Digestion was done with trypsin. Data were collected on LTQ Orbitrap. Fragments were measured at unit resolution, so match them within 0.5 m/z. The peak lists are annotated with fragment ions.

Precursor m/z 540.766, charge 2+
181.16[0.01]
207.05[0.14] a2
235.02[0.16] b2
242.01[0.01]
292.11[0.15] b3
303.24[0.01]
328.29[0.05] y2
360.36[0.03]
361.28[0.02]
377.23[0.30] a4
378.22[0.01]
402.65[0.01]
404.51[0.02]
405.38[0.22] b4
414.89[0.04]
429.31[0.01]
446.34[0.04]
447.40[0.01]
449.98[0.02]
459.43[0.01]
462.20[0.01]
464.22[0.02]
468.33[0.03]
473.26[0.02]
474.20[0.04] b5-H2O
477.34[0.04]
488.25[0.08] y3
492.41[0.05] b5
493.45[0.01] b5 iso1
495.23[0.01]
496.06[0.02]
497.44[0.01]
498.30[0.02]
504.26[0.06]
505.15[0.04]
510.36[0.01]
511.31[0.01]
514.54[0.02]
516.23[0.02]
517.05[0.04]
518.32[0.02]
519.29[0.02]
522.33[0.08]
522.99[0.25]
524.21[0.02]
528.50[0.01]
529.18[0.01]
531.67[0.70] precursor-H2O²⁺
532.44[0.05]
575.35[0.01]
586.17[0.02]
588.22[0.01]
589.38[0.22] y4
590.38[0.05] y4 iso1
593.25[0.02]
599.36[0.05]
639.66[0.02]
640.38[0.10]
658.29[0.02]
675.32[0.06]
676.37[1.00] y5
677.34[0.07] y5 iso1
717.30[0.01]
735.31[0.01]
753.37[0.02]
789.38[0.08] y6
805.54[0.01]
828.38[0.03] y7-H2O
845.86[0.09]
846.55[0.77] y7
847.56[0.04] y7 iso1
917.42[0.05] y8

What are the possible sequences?
YAGLSTC(+57.02)FR(+6.02)
Confidence: 99%
Could also be: -

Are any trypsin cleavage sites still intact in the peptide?
No, none.

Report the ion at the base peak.
For m/z 676.37, the assignment is y5: the last 5 residues (STCFR), charge 1+.